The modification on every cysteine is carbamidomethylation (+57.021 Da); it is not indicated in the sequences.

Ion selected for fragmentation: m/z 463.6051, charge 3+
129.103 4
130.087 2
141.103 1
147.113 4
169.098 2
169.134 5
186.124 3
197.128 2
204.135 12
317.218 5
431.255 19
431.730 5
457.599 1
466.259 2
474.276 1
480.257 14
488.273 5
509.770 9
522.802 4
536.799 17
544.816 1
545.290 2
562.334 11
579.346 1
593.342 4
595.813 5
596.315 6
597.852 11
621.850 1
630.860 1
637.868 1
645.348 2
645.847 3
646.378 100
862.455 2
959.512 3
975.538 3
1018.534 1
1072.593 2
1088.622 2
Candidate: PPAPRASGGPALLGK 99%
Formula: C62H105N19O17
Error: -0.1 ppm
Observed mass: 1387.793 Da
Residues whose order the peaks leave open: P4-A11
Annotated peaks: 147.113: y1+ +K, 204.135: y2+ +G, 317.218: y3+ +L, 562.334: y12++, 597.852: y13++ +A, 646.378: y14++ +P, 431.255: y14+++, 959.512: b11+, 480.257: b11++, 1072.593: b12+ +L, 536.799: b12++, 593.342: b13++ +L, 621.850: b14++ +G, 129.103: y1-H2O+, 130.087: y1-NH3+, 186.124: y2-H2O+, 637.868: y14-NH3++, 457.599: p-H2O+++, 141.103: int PA-CO, 169.098: int PA

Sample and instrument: Sample conditions: run type: standard. Fragmentation used: HCD. The sample consists of synthetic peptides.